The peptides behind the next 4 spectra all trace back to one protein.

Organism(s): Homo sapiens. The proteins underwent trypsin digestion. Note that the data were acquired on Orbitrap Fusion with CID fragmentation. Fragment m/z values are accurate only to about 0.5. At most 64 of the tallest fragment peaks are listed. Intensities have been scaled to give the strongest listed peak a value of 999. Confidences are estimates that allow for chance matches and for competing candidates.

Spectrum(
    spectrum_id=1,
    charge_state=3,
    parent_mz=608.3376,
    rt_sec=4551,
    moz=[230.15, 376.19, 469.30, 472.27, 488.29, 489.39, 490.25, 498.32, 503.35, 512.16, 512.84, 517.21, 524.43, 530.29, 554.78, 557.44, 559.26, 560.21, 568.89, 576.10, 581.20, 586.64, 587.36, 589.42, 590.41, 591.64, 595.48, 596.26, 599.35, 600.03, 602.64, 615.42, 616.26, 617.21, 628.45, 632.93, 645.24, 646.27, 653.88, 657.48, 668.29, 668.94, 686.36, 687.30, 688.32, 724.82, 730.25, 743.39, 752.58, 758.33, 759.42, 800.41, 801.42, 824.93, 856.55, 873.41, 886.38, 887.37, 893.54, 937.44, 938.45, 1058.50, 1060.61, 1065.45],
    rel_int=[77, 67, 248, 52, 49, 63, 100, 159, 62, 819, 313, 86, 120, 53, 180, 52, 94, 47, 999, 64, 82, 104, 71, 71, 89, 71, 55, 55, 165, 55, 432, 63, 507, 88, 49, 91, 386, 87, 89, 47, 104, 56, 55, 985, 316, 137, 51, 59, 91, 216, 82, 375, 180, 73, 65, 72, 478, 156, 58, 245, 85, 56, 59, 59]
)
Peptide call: (tmt)-SAEQIQHLAGAIAER 99%
Labelled peaks: y9++ 469.30 | y4 488.29 | b7++ 512.16 | b3 517.21 | y10-H2O++ 524.43 | y5 559.26 | b8++ 568.89 | precursor-H2O+++ 602.64 | y6 616.26 | y6 iso1 617.21 | b10++ 632.93 | b4 645.24 | b4 iso1 646.27 | y12++ 653.88 | b11++ 668.29 | y7 687.30 | y7 iso1 688.32 | b12++ 724.82 | b5 758.33 | b5 iso1 759.42 | y8 800.41 | y8 iso1 801.42 | b14++ 824.93 | b6 886.38 | b6 iso1 887.37 | y9 937.44 | y9 iso1 938.45 | y10 1065.45

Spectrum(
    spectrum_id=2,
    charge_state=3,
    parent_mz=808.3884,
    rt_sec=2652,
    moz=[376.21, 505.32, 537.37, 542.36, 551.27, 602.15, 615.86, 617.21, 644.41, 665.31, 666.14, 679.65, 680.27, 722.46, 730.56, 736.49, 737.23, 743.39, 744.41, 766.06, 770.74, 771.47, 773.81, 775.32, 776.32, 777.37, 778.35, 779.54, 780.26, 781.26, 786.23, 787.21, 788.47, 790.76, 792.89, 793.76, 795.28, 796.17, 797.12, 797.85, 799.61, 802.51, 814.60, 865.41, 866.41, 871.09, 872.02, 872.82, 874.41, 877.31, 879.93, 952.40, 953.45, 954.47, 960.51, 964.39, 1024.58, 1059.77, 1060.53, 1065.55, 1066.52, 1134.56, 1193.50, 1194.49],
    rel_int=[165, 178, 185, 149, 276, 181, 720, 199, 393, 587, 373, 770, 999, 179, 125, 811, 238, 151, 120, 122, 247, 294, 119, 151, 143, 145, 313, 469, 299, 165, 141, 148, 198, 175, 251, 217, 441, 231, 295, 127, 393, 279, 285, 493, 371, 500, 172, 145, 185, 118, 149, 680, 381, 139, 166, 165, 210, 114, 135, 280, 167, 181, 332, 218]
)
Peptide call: (tmt)-QAC(cam)QC(cam)SHEGALSSLC(cam)EK(tmt) 99%
Labelled peaks: y1 376.21 | y2 505.32 | b7++ 551.27 | b8++ 615.86 | b9++ 644.41 | y3 665.31 | b10++ 680.27 | y11++ 730.56 | b11++ 736.49 | b12-H2O++ 770.74 | y12++ 773.81 | y4 778.35 | b12++ 779.54 | precursor-H2O+++ 802.51 | y5 865.41 | b14-H2O++ 871.09 | b5 877.31 | b14++ 879.93 | y6 952.40 | y6 iso1 953.45 | b6 964.39 | b16++ or y16-H2O++ 1024.58 | y7 1065.55 | y7 iso1 1066.52 | y9 1193.50 | y9 iso1 1194.49

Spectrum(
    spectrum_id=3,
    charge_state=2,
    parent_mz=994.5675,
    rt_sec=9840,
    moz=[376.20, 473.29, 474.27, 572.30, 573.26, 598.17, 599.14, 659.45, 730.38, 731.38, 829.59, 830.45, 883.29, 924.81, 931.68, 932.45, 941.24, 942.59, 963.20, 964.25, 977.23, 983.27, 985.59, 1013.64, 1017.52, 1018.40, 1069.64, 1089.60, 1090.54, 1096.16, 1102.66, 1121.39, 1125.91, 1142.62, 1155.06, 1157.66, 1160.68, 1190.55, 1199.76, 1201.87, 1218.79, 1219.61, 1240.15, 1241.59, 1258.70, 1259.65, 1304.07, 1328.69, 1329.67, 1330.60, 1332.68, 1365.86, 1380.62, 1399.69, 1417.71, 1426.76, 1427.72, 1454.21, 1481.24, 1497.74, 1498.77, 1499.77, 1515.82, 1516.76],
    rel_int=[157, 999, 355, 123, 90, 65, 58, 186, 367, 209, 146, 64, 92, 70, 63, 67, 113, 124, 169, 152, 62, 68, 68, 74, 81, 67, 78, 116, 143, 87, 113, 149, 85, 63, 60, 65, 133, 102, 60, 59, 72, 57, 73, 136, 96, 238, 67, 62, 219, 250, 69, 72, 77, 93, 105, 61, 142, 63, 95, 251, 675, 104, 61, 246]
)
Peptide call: LQEGQTLEFLVASVPK(tmt) 99%
Labelled peaks: y1 376.20 | y2 473.29 | y2 iso1 474.27 | y3 572.30 | y4 659.45 | y5 730.38 | y5 iso1 731.38 | y6 829.59 | y6 iso1 830.45 | y7 942.59 | precursor-H2O++ 985.59 | y8 1089.60 | b10-NH3 1142.62 | y9 1218.79 | y9 iso1 1219.61 | b11-NH3 1241.59 | b11 1258.70 | b12 1329.67 | b13-NH3 1399.69 | b14-H2O 1497.74 | b14-NH3 1498.77 | b14-NH3 iso1 1499.77 | b14 1515.82

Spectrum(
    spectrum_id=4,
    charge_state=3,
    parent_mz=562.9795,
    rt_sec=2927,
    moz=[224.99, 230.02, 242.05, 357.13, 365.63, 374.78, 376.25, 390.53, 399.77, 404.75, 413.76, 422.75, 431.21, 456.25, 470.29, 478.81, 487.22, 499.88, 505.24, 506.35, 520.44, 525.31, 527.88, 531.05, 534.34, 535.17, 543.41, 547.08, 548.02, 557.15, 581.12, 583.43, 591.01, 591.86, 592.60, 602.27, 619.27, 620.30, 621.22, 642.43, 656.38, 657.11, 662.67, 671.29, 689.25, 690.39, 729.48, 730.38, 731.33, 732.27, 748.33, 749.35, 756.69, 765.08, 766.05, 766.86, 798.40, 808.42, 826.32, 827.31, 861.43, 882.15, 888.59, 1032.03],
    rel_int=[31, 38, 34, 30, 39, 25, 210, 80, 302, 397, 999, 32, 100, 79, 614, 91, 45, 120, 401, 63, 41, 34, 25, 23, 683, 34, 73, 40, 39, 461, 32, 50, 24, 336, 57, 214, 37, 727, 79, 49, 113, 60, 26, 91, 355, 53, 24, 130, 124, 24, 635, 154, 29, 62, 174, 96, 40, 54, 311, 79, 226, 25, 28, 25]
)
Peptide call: (tmt)-C(cam)IVSHLQDEK(tmt) 99%
Labelled peaks: y1 376.25 | b5-H2O++ 404.75 | b5++ 413.76 | y5++ 431.21 | b6++ 470.29 | y2-H2O 487.22 | y6++ 499.88 | y2 505.24 | y2 iso1 506.35 | b7++ 534.34 | y7++ 543.41 | precursor-H2O+++ 557.15 | b8++ 591.86 | b3 602.27 | y3 620.30 | y3 iso1 621.22 | b9++ 656.38 | b4-H2O 671.29 | b4 689.25 | b4 iso1 690.39 | y4-H2O 730.38 | y4 748.33 | y4 iso1 749.35 | b5-H2O 808.42 | b5 826.32 | b5 iso1 827.31 | y5 861.43

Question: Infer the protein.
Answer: Laminin subunit beta-2 (LAMB2, P55268).